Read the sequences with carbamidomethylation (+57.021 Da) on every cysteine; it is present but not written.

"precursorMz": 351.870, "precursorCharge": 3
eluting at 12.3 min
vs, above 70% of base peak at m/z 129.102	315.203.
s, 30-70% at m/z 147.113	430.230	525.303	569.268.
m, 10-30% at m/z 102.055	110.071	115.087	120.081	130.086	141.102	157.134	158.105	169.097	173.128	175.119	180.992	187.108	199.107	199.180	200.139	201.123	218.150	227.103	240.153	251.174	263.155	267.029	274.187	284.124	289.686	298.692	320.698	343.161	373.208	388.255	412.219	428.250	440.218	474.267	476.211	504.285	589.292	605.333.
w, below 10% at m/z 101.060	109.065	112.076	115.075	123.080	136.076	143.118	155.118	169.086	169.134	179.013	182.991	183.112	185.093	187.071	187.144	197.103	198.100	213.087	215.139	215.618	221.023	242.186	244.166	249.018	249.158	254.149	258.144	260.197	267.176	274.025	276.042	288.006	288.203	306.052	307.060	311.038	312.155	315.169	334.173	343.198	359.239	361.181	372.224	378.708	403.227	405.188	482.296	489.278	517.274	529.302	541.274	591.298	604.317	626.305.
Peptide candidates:
1. IKGEPVDPAK - secure
PTMs: none; Calculated monoisotopic mass: 1052.5866 Da; Explained intensity: 40%; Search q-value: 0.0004; Observed mass: 1052.588 Da
Assigned peaks: y1 = 147.11, y2 = 218.15, y3 = 315.20, y3++ = 158.11, y4 = 430.23, y4++ = 215.62, y5 = 529.30, b2 = 242.19, b4 = 428.25, b5 = 525.30, b5++ = 263.16, y1-H2O = 129.10, y1-NH3 = 130.09, y2-H2O = 200.14, y2-NH3 = 201.12, y4-H2O = 412.22, b3-H2O++ = 141.10, b5-H2O++ = 254.15, internal GEP = 284.12, internal PVD = 312.16, immonium E = 102.06

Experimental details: Digest: trypsin. MS instrument: Orbitrap Exploris 480 | fragmentation: HCD.